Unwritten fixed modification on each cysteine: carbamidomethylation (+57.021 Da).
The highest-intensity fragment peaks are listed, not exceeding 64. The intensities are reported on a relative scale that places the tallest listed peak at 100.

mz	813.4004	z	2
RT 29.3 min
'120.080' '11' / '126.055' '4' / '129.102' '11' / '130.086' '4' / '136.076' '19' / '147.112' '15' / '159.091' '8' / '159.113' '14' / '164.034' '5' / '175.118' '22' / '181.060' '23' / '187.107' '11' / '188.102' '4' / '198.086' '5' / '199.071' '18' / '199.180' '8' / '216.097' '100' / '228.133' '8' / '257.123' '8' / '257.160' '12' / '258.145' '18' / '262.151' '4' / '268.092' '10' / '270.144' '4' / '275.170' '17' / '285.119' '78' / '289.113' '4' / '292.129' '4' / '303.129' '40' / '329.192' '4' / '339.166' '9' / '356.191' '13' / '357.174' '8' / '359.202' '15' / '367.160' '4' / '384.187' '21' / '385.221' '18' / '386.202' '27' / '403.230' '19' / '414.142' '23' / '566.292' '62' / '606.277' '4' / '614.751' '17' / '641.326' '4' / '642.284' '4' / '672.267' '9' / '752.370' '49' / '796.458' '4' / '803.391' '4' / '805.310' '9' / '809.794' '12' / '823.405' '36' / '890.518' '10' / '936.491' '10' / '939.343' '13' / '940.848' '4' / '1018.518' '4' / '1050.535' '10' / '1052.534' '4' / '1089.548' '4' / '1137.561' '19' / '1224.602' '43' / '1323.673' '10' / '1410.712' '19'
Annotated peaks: b2 216.097 | b3-H2O 285.119 | y4 566.292 | y5 752.370 | y10 1224.602 | b3 303.129 | y6 823.405 | y3-NH3 386.202 | b4-H2O 384.187 | y3 403.230 | Y immonium 136.076 | y12 1410.712 | y9 1137.561 | y3-H2O 385.221 | y2-NH3 258.145 | b2-NH3 199.071 | y2 275.170 | y1 147.112 | int(SV-CO) 159.113 | y2-H2O 257.160 | y1-H2O 129.102 | int(SV) 187.107 | y7 936.491 | y11 1323.673 | y8 1050.535 | int(QQ) 257.123 | W immonium 159.091 | int(NL) 228.133 | b2-H2O 198.086 | int(YQ) 292.129 | y1-NH3 130.086 | a2 188.102 | int(SSN) 289.113 | b8 803.391
Sequence: SQSVSSNLAWYQQK
Probability correct: 99%
Formula: C71H108N20O24
Mass error: +1.1 ppm
Explained intensity: 74%
Cleavages seen: 12 of 13

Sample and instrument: Source organism: Homo sapiens. The sample: material: urine; clinical group: healthy; extract: protein fraction (ultrafiltration retentate, digested); fraction: fraction 3-5; method: LC-MS/MS, Q Exactive. Frag. method: HCD.